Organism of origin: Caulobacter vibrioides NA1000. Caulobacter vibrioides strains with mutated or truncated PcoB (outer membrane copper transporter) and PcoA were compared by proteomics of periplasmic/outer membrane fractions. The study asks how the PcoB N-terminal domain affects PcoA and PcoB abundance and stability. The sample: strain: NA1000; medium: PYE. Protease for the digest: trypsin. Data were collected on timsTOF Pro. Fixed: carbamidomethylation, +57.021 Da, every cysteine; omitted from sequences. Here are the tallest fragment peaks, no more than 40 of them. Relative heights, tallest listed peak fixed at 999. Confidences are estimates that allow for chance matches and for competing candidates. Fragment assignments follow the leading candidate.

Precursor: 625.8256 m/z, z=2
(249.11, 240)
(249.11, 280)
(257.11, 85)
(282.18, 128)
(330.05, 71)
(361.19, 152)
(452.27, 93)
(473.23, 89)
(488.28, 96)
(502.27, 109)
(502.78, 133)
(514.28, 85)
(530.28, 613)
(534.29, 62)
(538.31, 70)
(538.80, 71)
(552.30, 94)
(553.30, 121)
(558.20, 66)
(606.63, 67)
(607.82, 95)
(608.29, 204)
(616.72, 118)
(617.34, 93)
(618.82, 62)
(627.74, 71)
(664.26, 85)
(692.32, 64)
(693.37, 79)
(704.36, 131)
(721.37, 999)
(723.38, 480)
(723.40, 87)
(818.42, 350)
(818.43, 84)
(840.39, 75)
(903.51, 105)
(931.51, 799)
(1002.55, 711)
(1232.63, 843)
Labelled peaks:
249.11  y2
530.28  y5
608.29  b5
721.37  b6
361.19  b6(2+)
818.43  b7
931.51  b8
1002.55  b9
552.30  b10(2+)
693.37  a6
903.51  a8
Matches:
1. RHGQEIPLATE 0.99
Formula: C53H87N17O18; Explained intensity: 49%; Bonds covered: 6 of 10; Taxon: Caulobacter vibrioides; Measured neutral mass: 1249.637 Da; Termini: one end was not made by the enzyme; Order not fixed by the main ion series: R1-E5